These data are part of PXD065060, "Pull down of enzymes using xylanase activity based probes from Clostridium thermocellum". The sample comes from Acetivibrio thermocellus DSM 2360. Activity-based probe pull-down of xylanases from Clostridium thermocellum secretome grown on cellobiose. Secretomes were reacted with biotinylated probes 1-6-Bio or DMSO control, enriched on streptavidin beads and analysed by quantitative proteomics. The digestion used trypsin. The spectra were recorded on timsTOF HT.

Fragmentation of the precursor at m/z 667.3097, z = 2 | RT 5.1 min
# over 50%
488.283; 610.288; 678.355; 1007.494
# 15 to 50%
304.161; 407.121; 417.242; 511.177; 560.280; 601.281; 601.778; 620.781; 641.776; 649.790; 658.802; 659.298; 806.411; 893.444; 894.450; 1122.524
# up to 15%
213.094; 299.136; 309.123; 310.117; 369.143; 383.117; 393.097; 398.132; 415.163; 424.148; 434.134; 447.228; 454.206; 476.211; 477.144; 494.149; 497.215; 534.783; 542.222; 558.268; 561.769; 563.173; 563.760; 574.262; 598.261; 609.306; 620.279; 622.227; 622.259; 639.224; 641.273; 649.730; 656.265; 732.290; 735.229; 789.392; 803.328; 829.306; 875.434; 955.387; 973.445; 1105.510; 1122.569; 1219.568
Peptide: NPDNSQW[+3.9949]ALER (confidence 0.90)
Chemical formula: C55H84N18O21 | Explained intensity: 65% | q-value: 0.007 | Source protein: Beta-xylanase (Cthe_1838, A3DGI0) | Position in protein: 474-484 | Protein's organism: Acetivibrio thermocellus
Interpreted peaks:
| m/z | ion |
|---|---|
| 304.161 | y(2) |
| 417.242 | y(3) |
| 488.283 | y(4) |
| 678.355 | y(5) |
| 806.411 | y(6) |
| 893.444 | y(7) |
| 447.228 | y(7)(2+) |
| 1007.494 | y(8) |
| 1122.524 | y(9) |
| 561.769 | y(9)(2+) |
| 1219.568 | y(10) |
| 610.288 | y(10)(2+) |
| 656.265 | b(6) |
| 789.392 | y(6)-17 |
| 875.434 | y(7)-18 |
| 1105.510 | y(9)-17 |
| 601.281 | y(10)-18(2+) |
| 601.778 | y(10)-17(2+) |
| 309.123 | b(3)-18 |
| 424.148 | b(4)-17 |
| 511.177 | b(5)-17 |
| 639.224 | b(6)-17 |
| 829.306 | b(7)-17 |
| 299.136 | a(3) |
| 658.802 | p-17(2+) |
| 542.222 | int PDNSQ |
| 732.290 | int PDNSQW[+3.9949] |
| 659.298 | p-17(2+) 13C |